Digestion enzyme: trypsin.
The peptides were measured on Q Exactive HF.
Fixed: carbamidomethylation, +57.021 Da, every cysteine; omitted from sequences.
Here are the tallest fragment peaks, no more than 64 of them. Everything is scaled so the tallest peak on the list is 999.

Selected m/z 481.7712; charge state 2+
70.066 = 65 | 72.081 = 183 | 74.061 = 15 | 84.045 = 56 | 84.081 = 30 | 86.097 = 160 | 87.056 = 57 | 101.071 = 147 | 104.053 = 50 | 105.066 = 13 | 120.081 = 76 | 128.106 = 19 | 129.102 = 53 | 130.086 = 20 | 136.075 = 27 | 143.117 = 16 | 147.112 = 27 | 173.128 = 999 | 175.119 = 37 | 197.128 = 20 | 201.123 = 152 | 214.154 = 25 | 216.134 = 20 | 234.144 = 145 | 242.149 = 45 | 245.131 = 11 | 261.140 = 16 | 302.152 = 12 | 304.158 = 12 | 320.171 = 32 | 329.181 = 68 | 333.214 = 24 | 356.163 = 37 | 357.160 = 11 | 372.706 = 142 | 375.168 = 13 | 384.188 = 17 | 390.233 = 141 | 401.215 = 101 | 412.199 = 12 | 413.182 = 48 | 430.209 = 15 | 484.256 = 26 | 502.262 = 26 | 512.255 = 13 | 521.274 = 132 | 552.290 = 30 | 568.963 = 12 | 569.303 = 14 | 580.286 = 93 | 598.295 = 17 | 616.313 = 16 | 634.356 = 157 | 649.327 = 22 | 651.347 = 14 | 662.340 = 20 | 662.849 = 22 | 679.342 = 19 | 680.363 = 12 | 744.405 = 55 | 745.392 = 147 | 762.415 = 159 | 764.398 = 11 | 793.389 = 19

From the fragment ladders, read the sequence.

The precursor's neutral mass is 961.528 Da, given m/z 481.7712 and charge 2+.

The y-ion series, read from the C-terminus, with a start of 19.018 (water plus a proton):
y1 147.112: +128.094 = K
y2 234.144: +87.032 = S
y3 333.214: +99.070 = V
y4 390.233: +57.019 = G
y5 521.274: +131.041 = M
y6 634.356: +113.082 = L/I
y7 762.415: +128.059 = Q
Between the last y ion and the whole peptide (MH+): 200.12 = a mass that would fit L/I + S, or T + V

b series from the N-terminal end, starting value H+ (1.007):
b2 201.123: +200.116 = a mass that would fit L/I + S, or T + V
b3 329.181: +128.058 = Q

These singly charged ions give only part of the sequence: <200.116>QLMGVSK. I and L are not distinguished.

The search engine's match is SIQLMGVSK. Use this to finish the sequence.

- SI: calculated 200.116, observed 200.116
Its calculated mass is 961.527 Da, and the precursor gives 961.528.

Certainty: very high
What each peak is: 147.112 = y1, 234.144 = y2, 333.214 = y3, 390.233 = y4, 521.274 = y5, 261.140 = y5++, 634.356 = y6, 762.415 = y7, 201.123 = b2, 329.181 = b3, 129.102 = y1-H2O, 130.086 = y1-NH3, 216.134 = y2-H2O, 744.405 = y7-H2O, 745.392 = y7-NH3, 372.706 = y7-H2O++, 173.128 = a2, 214.154 = internal IQ-CO, 242.149 = internal IQ, 245.131 = internal LM, 302.152 = internal LMG, 375.168 = internal MGVS, 430.209 = internal QLMG, 72.081 = imm V, 84.045 = imm Q-NH3, 84.081 = imm K-NH3, 86.097 = imm L/I, 101.071 = imm Q, 104.053 = imm M
Further peaks fit a co-eluting peptide: RYPYVNFTPER, charge 3, m/z 481.25; its peaks: 175.119 = y1, 304.158 = y2, 320.171 = b2, 401.215 = y3, 502.262 = y4, 580.286 = b4, 649.327 = y5